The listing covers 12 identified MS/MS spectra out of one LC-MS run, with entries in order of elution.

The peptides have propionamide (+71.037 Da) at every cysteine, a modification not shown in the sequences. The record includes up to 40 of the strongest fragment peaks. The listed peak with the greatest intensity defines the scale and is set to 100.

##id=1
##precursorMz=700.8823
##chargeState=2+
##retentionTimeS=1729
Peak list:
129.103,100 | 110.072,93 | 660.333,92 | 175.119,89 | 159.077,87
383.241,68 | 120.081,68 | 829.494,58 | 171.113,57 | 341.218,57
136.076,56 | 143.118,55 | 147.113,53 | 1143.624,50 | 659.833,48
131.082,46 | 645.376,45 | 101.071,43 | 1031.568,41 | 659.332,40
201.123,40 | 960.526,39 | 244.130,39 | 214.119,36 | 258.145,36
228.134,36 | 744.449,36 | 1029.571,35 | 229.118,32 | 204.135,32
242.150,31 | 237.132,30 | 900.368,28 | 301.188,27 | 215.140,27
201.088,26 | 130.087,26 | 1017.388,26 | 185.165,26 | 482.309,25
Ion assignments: 147.113 (y1 +K) | 383.241 (y3 +HV) | 482.309 (y4 +V) | 645.376 (y5 +Y) | 744.449 (y6 +V) | 1029.571 (y9 +GDL) | 1143.624 (y10 +N) | 159.077 (b2 +SA) | 258.145 (b3 +V) | 129.103 (y1-H2O) | 130.087 (y1-NH3) | 131.082 (a2) | 110.072 (immonium H) | 136.076 (immonium Y)
Interpretation: SAVNGDLVYVHVK
Certainty: 0.99
Not ruled out: -
Precursor mass error: +2.9 ppm; Matched intensity: 40%; Bond coverage: 8 of 12; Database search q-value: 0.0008; Residues whose order the peaks leave open: S1-A2, G5-L7, H11-V12

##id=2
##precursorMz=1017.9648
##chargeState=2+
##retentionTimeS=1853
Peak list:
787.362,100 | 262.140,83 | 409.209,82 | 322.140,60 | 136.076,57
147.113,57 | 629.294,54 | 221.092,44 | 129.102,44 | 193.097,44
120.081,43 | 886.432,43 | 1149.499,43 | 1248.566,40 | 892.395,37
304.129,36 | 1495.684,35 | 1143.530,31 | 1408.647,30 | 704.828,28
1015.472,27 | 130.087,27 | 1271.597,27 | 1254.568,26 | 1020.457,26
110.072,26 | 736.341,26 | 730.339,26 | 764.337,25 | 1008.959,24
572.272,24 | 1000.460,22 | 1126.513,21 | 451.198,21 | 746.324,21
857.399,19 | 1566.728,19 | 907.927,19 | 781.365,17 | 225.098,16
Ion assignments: 147.113 (y1 +K) | 262.140 (y2 +D) | 409.209 (y3 +F) | 572.272 (y4 +Y) | 629.294 (y5 +G) | 730.339 (y6 +T) | 787.362 (y7 +G) | 886.432 (y8 +V) | 1015.472 (y9 +E) | 1143.530 (y10 +Q) | 1271.597 (y11 +Q) | 1408.647 (y12 +H) | 704.828 (y12++) | 1495.684 (y13 +S) | 1566.728 (y14 +A) | 857.399 (y15++ +F) | 907.927 (y16++ +T) | 221.092 (b2 +GY) | 322.140 (b3 +T) | 764.337 (b7) | 892.395 (b8 +Q) | 1020.457 (b9 +Q) | 1149.499 (b10 +E) | 1248.566 (b11 +V) | 129.102 (y1-H2O) | 130.087 (y1-NH3) | 1126.513 (y10-NH3) | 1254.568 (y11-NH3) | 304.129 (b3-H2O) | 451.198 (b4-H2O) | 746.324 (b7-H2O) | 193.097 (a2) | 736.341 (a7) | 1008.959 (precursor-H2O++) | 225.098 (internal-SH) | 110.072 (immonium H) | 120.081 (immonium F) | 136.076 (immonium Y)
Interpretation: GYTFASHQQEVGTGYFDK
Certainty: 0.99
Not ruled out: -
Precursor mass error: +1.5 ppm; Matched intensity: 97%; Bond coverage: 16 of 17; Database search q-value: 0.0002; Residues whose order the peaks leave open: G1-Y2

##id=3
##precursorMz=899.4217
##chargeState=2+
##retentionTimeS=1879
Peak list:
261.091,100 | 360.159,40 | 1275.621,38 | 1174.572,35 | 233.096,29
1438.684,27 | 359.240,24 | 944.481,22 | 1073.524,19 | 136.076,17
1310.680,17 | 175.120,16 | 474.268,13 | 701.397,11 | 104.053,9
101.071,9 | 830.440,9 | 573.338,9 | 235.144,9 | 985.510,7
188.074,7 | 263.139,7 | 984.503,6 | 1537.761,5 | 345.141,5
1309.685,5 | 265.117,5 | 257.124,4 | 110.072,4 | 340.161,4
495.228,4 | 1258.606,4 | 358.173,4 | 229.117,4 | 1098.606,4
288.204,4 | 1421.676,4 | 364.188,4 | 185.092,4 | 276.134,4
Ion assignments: 175.120 (y1 +R) | 288.204 (y2 +L) | 359.240 (y3 +A) | 474.268 (y4 +D) | 573.338 (y5 +V) | 701.397 (y6 +Q) | 830.440 (y7 +E) | 944.481 (y8 +N) | 1073.524 (y9 +E) | 1174.572 (y10 +T) | 1275.621 (y11 +T) | 1438.684 (y12 +Y) | 1537.761 (y13 +V) | 261.091 (b2 +ME) | 360.159 (b3 +V) | 233.096 (a2) | 229.117 (internal-EV) | 235.144 (internal-VY-CO) | 263.139 (internal-VY) | 265.117 (internal-YT) | 345.141 (internal-TEN) | 364.188 (internal-VYT) | 101.071 (immonium Q) | 104.053 (immonium M) | 136.076 (immonium Y)
Interpretation: MEVYTTENEQVDALR
Certainty: 0.99
Not ruled out: -
Precursor mass error: +2.1 ppm; Matched intensity: 85%; Bond coverage: 13 of 14; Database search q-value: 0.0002; Residues whose order the peaks leave open: M1-E2

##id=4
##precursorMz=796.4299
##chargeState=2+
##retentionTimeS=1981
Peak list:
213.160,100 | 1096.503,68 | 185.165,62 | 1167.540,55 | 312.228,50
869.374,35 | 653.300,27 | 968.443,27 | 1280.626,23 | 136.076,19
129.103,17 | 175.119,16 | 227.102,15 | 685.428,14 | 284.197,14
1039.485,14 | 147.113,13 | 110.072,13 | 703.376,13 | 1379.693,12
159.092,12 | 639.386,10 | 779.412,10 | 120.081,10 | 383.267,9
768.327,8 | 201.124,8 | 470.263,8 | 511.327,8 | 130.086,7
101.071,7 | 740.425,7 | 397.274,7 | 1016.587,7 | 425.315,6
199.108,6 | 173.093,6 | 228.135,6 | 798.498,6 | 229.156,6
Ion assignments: 175.119 (y1 +R) | 653.300 (y5) | 768.327 (y6 +D) | 869.374 (y7 +T) | 968.443 (y8 +V) | 1039.485 (y9 +A) | 1096.503 (y10 +G) | 1167.540 (y11 +A) | 1280.626 (y12 +I) | 1379.693 (y13 +V) | 213.160 (b2 +VI) | 312.228 (b3 +V) | 425.315 (b4 +I) | 185.165 (a2) | 201.124 (internal-VT) | 228.135 (internal-GAV) | 284.197 (internal-VIA) | 136.076 (immonium Y)
Interpretation: VIVIAGAVTDNYSNR
Certainty: 0.99
Not ruled out: -
Precursor mass error: +5.4 ppm; Matched intensity: 72%; Bond coverage: 10 of 14; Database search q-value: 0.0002; Residues whose order the peaks leave open: V1-I2, N11-N14

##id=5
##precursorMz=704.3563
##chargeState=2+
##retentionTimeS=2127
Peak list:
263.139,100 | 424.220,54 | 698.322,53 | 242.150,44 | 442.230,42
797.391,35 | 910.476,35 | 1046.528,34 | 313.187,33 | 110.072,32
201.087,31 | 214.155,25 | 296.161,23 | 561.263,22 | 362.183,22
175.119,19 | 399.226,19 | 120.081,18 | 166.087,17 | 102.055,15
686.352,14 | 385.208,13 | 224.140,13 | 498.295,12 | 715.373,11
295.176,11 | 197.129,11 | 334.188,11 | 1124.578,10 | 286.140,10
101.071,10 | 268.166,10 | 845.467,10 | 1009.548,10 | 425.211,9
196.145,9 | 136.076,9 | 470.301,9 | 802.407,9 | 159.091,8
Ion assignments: 175.119 (y1 +R) | 715.373 (y7) | 802.407 (y8 +S) | 1046.528 (y10 +PF) | 362.183 (b3 +(-17.03)-QLH) | 197.129 (a2) | 334.188 (a3) | 101.071 (immonium Q) | 102.055 (immonium E) | 110.072 (immonium H) | 120.081 (immonium F)
Interpretation: (-17.03)-QLHPFSPIGSGER
Certainty: 0.90
Not ruled out: -
Precursor mass error: +2.7 ppm; Matched intensity: 22%; Bond coverage: 4 of 12; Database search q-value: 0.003; Residues whose order the peaks leave open: Q1-H3, P4-F5, P7-E12
Further peaks fit a co-eluting peptide: LGLDVLVHGEAER (2+), giving 399.226 (b4) | 498.295 (b5) | 561.263 (y5) | 698.322 (y6) | 797.391 (y7) | 910.476 (y8) | 1009.548 (y9) | 1124.578 (y10)

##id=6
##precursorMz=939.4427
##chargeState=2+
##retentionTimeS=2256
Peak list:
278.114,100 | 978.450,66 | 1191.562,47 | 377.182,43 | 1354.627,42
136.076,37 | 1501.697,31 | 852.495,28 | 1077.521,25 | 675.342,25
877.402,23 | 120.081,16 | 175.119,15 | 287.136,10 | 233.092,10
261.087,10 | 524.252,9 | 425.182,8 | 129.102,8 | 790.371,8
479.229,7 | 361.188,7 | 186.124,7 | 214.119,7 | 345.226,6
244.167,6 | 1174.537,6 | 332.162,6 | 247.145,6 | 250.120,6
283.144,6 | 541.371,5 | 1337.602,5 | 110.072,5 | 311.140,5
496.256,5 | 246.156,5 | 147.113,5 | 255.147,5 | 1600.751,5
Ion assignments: 175.119 (y1 +R) | 246.156 (y2 +A) | 345.226 (y3 +V) | 675.342 (y6 +SNE) | 790.371 (y7 +D) | 877.402 (y8 +S) | 978.450 (y9 +T) | 1077.521 (y10 +V) | 1191.562 (y11 +N) | 1354.627 (y12 +Y) | 1501.697 (y13 +F) | 1600.751 (y14 +V) | 278.114 (b2 +YN) | 377.182 (b3 +V) | 524.252 (b4 +F) | 1174.537 (y11-NH3) | 1337.602 (y12-NH3) | 261.087 (b2-NH3) | 250.120 (a2) | 496.256 (a4) | 186.124 (internal-NV-CO) | 214.119 (internal-NV) | 247.145 (internal-VF) | 283.144 (internal-FY-CO) | 311.140 (internal-FY) | 361.188 (internal-NVF) | 425.182 (internal-FYN) | 120.081 (immonium F) | 136.076 (immonium Y)
Interpretation: YNVFYNVTSDSNEVAR
Certainty: 0.99
Not ruled out: -
Precursor mass error: +6.2 ppm; Matched intensity: 86%; Bond coverage: 12 of 15; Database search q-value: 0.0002; Residues whose order the peaks leave open: Y1-N2, S11-E13

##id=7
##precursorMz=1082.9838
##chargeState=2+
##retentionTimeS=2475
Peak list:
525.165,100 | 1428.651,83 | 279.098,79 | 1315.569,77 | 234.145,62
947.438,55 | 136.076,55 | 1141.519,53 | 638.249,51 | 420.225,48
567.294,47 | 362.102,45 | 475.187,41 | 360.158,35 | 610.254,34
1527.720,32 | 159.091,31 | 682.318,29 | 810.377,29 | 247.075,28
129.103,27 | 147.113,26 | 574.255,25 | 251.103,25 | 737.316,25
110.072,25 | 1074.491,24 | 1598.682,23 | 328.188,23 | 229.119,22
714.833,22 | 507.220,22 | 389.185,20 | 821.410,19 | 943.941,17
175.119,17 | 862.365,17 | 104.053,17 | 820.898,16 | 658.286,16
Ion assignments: 147.113 (y1 +K) | 234.145 (y2 +S) | 420.225 (y3 +W) | 567.294 (y4 +F) | 682.318 (y5 +D) | 810.377 (y6 +Q) | 947.438 (y7 +H) | 1141.519 (y9 +GH) | 1315.569 (y10 +C) | 658.286 (y10++) | 1428.651 (y11 +L) | 714.833 (y11++) | 1527.720 (y12 +V) | 820.898 (y13++ +L) | 943.941 (y15++ +MD) | 279.098 (b2 +YD) | 525.165 (b4 +MD) | 638.249 (b5 +L) | 737.316 (b6 +V) | 1598.682 (b13) | 129.103 (y1-H2O) | 251.103 (a2) | 610.254 (a5) | 229.119 (internal-DL) | 247.075 (internal-DM) | 328.188 (internal-DLV) | 360.158 (internal-MDL) | 362.102 (internal-DMD) | 475.187 (internal-DMDL) | 104.053 (immonium M) | 110.072 (immonium H) | 136.076 (immonium Y) | 159.091 (immonium W)
Interpretation: YDMDLVLCGHHQDFWSK
Certainty: 0.99
Not ruled out: -
Precursor mass error: +1.1 ppm; Matched intensity: 90%; Bond coverage: 13 of 16; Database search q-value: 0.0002; Residues whose order the peaks leave open: Y1-D2, M3-D4, G9-H10

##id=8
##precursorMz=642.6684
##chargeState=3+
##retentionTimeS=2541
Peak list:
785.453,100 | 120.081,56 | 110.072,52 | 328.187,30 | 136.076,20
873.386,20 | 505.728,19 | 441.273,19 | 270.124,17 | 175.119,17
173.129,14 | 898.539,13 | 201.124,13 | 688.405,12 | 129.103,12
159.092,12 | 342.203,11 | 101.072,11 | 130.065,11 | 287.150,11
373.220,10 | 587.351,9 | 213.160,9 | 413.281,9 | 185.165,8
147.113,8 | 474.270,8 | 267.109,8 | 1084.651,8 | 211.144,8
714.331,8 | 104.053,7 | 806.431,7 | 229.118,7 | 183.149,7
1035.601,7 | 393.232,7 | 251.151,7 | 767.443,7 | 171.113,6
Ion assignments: 175.119 (y1 +R) | 373.220 (y3 +PT) | 474.270 (y4 +T) | 587.351 (y5 +L) | 688.405 (y6 +T) | 785.453 (y7 +P) | 393.232 (y7++) | 898.539 (y8 +L) | 1035.601 (y9 +H) | 806.431 (y14++) | 767.443 (y7-H2O) | 873.386 (b7-H2O) | 505.728 (b8-H2O++) | 101.072 (a1) | 287.150 (a2) | 183.149 (internal-LP-CO) | 201.124 (internal-VE-CO) | 211.144 (internal-LP) | 229.118 (internal-VE) | 251.151 (internal-HL) | 267.109 (internal-EH) | 110.072 (immonium H) | 120.081 (immonium F) | 159.092 (immonium W)
Interpretation: QWFNSVEHLPTLTPTR
Certainty: 0.99
Not ruled out: -
Precursor mass error: +2.0 ppm; Matched intensity: 68%; Bond coverage: 9 of 15; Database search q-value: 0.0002; Residues whose order the peaks leave open: Q1-W2, F3-E7, P14-T15

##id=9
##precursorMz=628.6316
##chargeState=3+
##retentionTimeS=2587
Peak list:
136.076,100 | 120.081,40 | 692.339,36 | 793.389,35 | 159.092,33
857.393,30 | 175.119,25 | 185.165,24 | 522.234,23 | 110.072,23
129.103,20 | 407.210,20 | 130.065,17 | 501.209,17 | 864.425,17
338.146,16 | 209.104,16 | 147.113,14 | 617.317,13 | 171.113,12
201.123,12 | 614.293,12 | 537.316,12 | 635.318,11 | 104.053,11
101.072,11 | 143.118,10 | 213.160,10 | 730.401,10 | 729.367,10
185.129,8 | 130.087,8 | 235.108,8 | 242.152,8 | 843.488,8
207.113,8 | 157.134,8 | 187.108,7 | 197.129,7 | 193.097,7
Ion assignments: 175.119 (y1 +R) | 407.210 (y3 +MT) | 522.234 (y4 +D) | 635.318 (y5 +L) | 692.339 (y6 +G) | 793.389 (y7 +T) | 864.425 (y8 +A) | 209.104 (b2 +AH) | 338.146 (b3 +E) | 501.209 (b4 +Y) | 614.293 (b5 +I) | 857.393 (b7 +WG) | 143.118 (internal-GL-CO) | 171.113 (internal-GL) | 207.113 (internal-YA-CO) | 235.108 (internal-YA) | 104.053 (immonium M) | 110.072 (immonium H) | 136.076 (immonium Y) | 159.092 (immonium W)
Interpretation: AHEYIWGYATGLDMTR
Certainty: 0.99
Not ruled out: -
Precursor mass error: +3.1 ppm; Matched intensity: 65%; Bond coverage: 12 of 15; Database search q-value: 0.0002; Residues whose order the peaks leave open: A1-H2, W6-G7, M14-T15

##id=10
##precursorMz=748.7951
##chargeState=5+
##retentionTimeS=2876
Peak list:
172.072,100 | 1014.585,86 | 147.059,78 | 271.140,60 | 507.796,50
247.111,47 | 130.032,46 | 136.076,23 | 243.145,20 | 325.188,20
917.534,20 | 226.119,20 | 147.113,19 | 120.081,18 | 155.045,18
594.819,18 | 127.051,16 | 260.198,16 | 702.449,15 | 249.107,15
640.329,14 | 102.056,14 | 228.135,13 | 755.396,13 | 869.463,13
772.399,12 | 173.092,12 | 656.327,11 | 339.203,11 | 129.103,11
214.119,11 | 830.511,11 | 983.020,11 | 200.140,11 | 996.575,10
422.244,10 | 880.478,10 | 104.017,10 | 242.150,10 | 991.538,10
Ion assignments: 147.113 (y1 +K) | 260.198 (y2 +L) | 917.534 (y8) | 1014.585 (y9 +P) | 507.796 (y9++) | 594.819 (y10++ +C) | 172.072 (b2 +GN) | 271.140 (b3 +V) | 129.103 (y1-H2O) | 996.575 (y9-H2O) | 155.045 (b2-NH3) | 243.145 (a3) | 173.092 (internal-TA) | 200.140 (internal-NL-CO) | 214.119 (internal-NV) | 226.119 (internal-PAG) | 228.135 (internal-NL) | 242.150 (internal-QL) | 339.203 (internal-QLP) | 656.327 (internal-PSQTEI) | 102.056 (immonium E) | 120.081 (immonium F)
Interpretation: GNVVNLALGFSHPIDHQLPAGITAECPSQTEIVLK
Certainty: 0.90
Not ruled out: -
Precursor mass error: -0.3 ppm; Matched intensity: 60%; Bond coverage: 7 of 34; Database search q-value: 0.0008; Residues whose order the peaks leave open: G1-N2, V4-E25, S28-V33

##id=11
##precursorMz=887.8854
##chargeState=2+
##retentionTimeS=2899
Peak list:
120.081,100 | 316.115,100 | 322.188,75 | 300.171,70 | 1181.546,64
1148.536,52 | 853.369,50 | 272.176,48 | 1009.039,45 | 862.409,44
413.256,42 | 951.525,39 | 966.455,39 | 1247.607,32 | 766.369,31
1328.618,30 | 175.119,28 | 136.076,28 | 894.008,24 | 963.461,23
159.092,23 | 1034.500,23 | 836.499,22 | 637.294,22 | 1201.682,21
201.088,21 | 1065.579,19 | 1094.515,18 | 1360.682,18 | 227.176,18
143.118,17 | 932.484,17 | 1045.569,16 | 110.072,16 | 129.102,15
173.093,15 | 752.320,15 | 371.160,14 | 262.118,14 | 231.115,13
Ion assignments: 175.119 (y1 +R) | 322.188 (y2 +F) | 637.294 (y5 +EAD) | 752.320 (y6 +D) | 853.369 (y7 +T) | 966.455 (y8 +L) | 1094.515 (y9 +Q) | 1181.546 (y10 +S) | 1328.618 (y11 +F) | 201.088 (b2 +AE) | 316.115 (b3 +D) | 173.093 (a2) | 120.081 (immonium F)
Interpretation: AEDMFSQLTDEADFR
Certainty: 0.99
Not ruled out: -
Precursor mass error: +2.6 ppm; Matched intensity: 44%; Bond coverage: 11 of 14; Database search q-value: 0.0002; Residues whose order the peaks leave open: A1-E2, E11-D13

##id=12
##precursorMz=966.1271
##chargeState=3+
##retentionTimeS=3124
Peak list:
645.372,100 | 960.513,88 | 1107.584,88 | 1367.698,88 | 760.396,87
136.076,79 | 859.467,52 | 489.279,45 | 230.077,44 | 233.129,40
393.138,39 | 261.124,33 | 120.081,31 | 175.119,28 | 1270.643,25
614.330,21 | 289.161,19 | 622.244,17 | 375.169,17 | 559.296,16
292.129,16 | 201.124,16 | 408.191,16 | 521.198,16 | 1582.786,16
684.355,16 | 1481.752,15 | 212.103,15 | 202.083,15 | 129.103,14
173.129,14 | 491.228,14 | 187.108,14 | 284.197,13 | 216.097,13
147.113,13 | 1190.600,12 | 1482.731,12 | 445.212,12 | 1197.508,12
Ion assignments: 175.119 (y1 +R) | 289.161 (y3 +GG) | 489.279 (y5 +SL) | 645.372 (y7 +GV) | 760.396 (y8 +D) | 859.467 (y9 +V) | 960.513 (y10 +T) | 1107.584 (y11 +F) | 1270.643 (y12 +Y) | 1367.698 (y13 +P) | 684.355 (y13++) | 1481.752 (y14 +N) | 1582.786 (y15 +T) | 230.077 (b2 +ND) | 393.138 (b3 +Y) | 521.198 (b4 +Q) | 622.244 (b5 +T) | 1197.508 (b10-H2O) | 202.083 (a2) | 173.129 (internal-LS-CO) | 187.108 (internal-SV) | 201.124 (internal-LS) | 212.103 (internal-NP) | 216.097 (internal-TN) | 233.129 (internal-PY-CO) | 261.124 (internal-PY) | 292.129 (internal-YQ) | 375.169 (internal-NPY) | 408.191 (internal-PYF) | 120.081 (immonium F) | 136.076 (immonium Y)
Interpretation: NDYQTYTELSVTNPYFTVDGVSLGGR
Certainty: 0.99
Not ruled out: -
Precursor mass error: +1.1 ppm; Matched intensity: 90%; Bond coverage: 16 of 25; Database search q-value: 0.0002; Residues whose order the peaks leave open: N1-D2, Y6-V11, G20-V21, S22-L23

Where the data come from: The peptides come from proteins digested with trypsin. Spectra from Q Exactive.